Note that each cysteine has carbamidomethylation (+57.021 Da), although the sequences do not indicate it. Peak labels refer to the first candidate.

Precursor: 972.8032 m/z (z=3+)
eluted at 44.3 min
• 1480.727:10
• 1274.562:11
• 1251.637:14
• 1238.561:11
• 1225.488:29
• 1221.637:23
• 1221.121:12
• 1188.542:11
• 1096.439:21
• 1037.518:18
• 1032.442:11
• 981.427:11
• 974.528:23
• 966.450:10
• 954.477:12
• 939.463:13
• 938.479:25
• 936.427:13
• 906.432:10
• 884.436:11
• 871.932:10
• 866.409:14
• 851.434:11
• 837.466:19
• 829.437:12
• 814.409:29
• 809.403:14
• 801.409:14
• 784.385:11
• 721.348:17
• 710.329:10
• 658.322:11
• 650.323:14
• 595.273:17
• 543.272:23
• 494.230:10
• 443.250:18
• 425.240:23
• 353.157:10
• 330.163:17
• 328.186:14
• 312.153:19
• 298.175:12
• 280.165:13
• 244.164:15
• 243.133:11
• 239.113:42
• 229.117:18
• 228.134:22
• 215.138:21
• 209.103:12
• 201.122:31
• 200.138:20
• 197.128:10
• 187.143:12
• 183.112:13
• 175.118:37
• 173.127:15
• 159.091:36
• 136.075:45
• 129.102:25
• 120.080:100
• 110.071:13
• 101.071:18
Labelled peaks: 175.12 y1 +R, 650.32 y5, 866.41 y7 +TD, 981.43 y8 +D, 1096.44 y9 +D, 1225.49 y10 +E, 229.12 b2 +EV, 330.16 b3 +T, 443.25 b4 +L, 1251.64 b11, 710.33 y12-H2O++, 312.15 b3-H2O, 425.24 b4-H2O, 837.47 b15-H2O++, 201.12 a2, 328.19 int LDV, 494.23 int HQLD, 101.07 imm. Q, 110.07 imm. H
Peptide matches:
- EVTLVAEMIHQLDVIEDDTDSM(+15.99)QIR	90%
Mods: oxidation on M22 | Molecular formula: C122H202N32O46S2 | Share of listed intensity explained: 30% | Backbone bonds with an ion: 10 of 24 | Species: Vibrio cholerae | Neutral mass: 2915.388 Da | Order taken from the database: E1-V2, V5-Q11, L12-I15, T19-D20, S21-I24

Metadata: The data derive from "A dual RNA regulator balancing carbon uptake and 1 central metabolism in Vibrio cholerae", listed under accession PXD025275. The sample was sourced from Vibrio cholerae O1 biovar El Tor str. N16961. Conditions of this sample: material: cell lysate immunoprecipitate; genotype: wild type with empty vector control; treatment: anti-FLAG pull-down; medium: LB; time: mid-log phase. Protease used: trypsin. Instrument: Q Exactive Plus; fragmentation: HCD.